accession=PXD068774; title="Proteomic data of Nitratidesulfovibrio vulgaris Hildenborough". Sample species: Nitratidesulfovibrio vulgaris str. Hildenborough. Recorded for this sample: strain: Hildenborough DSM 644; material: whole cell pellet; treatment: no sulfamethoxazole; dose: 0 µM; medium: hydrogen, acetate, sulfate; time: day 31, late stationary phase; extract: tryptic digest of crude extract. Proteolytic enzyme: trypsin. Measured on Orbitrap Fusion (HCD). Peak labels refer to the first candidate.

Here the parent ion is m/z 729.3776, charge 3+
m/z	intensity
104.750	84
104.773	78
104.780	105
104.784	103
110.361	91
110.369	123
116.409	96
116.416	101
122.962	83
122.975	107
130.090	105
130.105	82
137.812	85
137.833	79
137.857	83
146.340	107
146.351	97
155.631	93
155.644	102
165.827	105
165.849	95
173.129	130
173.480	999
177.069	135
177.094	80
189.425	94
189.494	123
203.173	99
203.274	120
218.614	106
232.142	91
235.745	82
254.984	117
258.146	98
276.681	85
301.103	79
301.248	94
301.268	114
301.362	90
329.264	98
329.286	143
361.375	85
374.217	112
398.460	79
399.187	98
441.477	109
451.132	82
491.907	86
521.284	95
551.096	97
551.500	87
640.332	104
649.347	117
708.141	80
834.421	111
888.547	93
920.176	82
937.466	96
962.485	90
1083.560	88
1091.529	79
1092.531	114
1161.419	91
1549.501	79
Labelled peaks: 232.142 -> y_2, 374.217 -> y_4, 521.284 -> y_5, 649.347 -> y_6, 834.421 -> y_8, 962.485 -> y_9, 1091.529 -> y_10
Interpretation: LTPSDVIGAIQEQNAQFAAGR, probability 90%
Chemical formula: C94H152N28O32
Precursor error: -0.8 ppm
Intensity explained: 10%
Cleavages seen: 7 of 20
Order taken from the database: L1-Q11, N14-A15, G20-R21